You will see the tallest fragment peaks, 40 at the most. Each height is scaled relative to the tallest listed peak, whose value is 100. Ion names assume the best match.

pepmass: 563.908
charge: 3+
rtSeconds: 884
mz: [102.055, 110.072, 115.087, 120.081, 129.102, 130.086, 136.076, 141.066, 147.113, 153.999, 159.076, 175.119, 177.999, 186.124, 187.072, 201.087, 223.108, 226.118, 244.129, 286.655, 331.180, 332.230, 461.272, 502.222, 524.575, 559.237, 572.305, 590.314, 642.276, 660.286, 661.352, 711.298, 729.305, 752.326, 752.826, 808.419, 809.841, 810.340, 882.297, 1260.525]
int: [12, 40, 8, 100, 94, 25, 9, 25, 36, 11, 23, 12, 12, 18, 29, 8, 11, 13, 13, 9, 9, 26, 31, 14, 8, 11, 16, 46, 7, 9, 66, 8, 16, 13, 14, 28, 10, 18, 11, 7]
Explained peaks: y_1 = 147.11 | y_3 = 332.23 | y_4 = 461.27 | y_5 = 590.31 | y_6 = 661.35 | y_6²⁺ = 331.18 | y_7 = 808.42 | y_10 = 1260.53 | y_12²⁺ = 752.33 | y_13²⁺ = 809.84 | b_2 = 187.07 | b_5 = 559.24 | b_6 = 660.29 | b_7 = 882.30 | y_1-H2O = 129.10 | y_1-NH3 = 130.09 | y_5-H2O = 572.31 | y_5-H2O²⁺ = 286.66 | b_6-H2O = 642.28 | a_2 = 159.08 | internal GK = 186.12 | internal AE = 201.09 | internal DK = 244.13 | E immonium = 102.06 | F immonium = 120.08 | y_12²⁺ 13C = 752.83 | y_13²⁺ 13C = 810.34
Best hit: ADDKETC(cys)FAEEGKK
Conf.: 0.90
Could also be: none
Elemental formula: C68H108N18O28S2
Intensity explained: 79%
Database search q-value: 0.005
Protein match: Albumin (ALB, P02768)
Order not shown by the fragments: D3-K4, G12-K13

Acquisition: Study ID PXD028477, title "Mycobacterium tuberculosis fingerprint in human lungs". Organisms in this study: Homo sapiens and Mycobacterium tuberculosis H37Rv. Conditions of this sample: material: exhaled breath condensate; extract: total protein, trypsin digest. For digestion, trypsin was used. The data come from Q Exactive HF-X.